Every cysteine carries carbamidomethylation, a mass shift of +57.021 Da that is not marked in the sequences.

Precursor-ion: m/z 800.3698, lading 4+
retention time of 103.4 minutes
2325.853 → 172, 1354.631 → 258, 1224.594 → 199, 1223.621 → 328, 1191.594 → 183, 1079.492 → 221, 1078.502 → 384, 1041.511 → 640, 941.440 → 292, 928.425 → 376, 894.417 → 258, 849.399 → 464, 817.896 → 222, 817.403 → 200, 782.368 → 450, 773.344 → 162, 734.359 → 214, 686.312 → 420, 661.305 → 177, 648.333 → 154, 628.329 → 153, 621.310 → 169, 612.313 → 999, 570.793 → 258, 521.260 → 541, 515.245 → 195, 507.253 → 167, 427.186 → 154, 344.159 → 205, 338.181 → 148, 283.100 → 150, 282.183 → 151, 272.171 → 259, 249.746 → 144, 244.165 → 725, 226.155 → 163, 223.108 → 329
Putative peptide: LSDAQGNLIEESDEPM[+15.9949]VYLHGGYDGTFPK [90%]
Mods: oxidation on M16
Calculated mass: 3197.4499 Da
Precursor error: +0.1 ppm
Explained intensity: 43%
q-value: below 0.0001
From protein: peptidylprolyl isomerase (slyD, Q1LPG7)
Location: 24-52
Protein's organism: Cupriavidus metallidurans
Peak annotations:
ion	m/z
y(2)-H2O	226.155
y(2)	244.165
b(5)	515.245
b(7)	686.312
b(8)-NH3	782.368
y(15)-CH4SO^2	817.403
y(15)^2	849.399
y(9)	941.440
b(10)	1041.511
y(10)	1078.502
y(19)^2	1079.492
y(11)	1191.594
y(12)	1354.631

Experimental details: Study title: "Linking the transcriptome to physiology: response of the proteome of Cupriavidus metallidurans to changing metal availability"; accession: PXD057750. Source organism: Cupriavidus metallidurans CH34. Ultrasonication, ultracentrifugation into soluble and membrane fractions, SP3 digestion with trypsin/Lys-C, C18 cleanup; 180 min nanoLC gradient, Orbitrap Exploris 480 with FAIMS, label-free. Recorded for this sample: medium: Tris-buffered mineral salt medium with sodium gluconate. The digest was prepared with trypsin. MS instrument: Orbitrap Exploris 480 | fragmentation: HCD.